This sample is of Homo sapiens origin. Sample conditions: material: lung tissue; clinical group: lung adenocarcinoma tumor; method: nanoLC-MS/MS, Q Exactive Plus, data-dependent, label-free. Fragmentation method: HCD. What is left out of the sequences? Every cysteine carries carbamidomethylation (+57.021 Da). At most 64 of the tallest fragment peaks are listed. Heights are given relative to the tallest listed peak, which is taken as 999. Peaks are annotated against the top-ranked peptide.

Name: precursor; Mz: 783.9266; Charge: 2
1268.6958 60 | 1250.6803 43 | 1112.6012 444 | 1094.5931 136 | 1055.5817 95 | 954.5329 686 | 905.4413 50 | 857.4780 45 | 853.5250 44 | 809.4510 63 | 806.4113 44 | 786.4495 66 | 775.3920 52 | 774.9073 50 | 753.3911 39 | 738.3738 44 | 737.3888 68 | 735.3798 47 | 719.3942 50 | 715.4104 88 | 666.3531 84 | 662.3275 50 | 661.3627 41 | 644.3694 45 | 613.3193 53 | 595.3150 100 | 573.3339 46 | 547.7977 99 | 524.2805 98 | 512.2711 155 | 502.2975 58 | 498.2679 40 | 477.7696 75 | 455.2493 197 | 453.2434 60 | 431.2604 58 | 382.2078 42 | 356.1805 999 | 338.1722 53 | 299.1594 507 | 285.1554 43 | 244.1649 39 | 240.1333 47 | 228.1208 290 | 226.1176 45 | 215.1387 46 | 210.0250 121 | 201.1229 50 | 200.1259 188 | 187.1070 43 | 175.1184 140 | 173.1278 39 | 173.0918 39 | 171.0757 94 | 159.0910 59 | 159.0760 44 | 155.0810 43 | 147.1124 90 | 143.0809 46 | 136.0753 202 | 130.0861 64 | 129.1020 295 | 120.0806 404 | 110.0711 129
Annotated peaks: y1 +K 147.1124, y5 431.2604, y6 +A 502.2975, y7 +A 573.3339, y8 +A 644.3694, y9 +A 715.4104, y10 +A 786.4495, y11 +A 857.4780, y12 +P 954.5329, y12^2+ 477.7696, y13 +T 1055.5817, y14 +G 1112.6012, y16 +GV 1268.6958, y1-H2O 129.1020, y1-NH3 130.0861, y2-NH3 201.1229, y14-H2O 1094.5931, y14-H2O^2+ 547.7977, y16-H2O 1250.6803, y17-H2O^2+ 661.3627, b8-H2O 595.3150, int. PAA 240.1333, int. AGVG 285.1554, int. PAAAA 382.2078, int. PAAAAA 453.2434
Candidate: GGIAGVGTPAAAAAAAAAAK (90%)
PTMs: none | Formula: C67H115N21O22 | Error: -8.9 ppm | Matched intensity: 37% | Source protein: Elastin (ELN, P15502) | Measured neutral mass: 1565.839 Da | Residues whose order the peaks leave open: G1-A4, G5-V6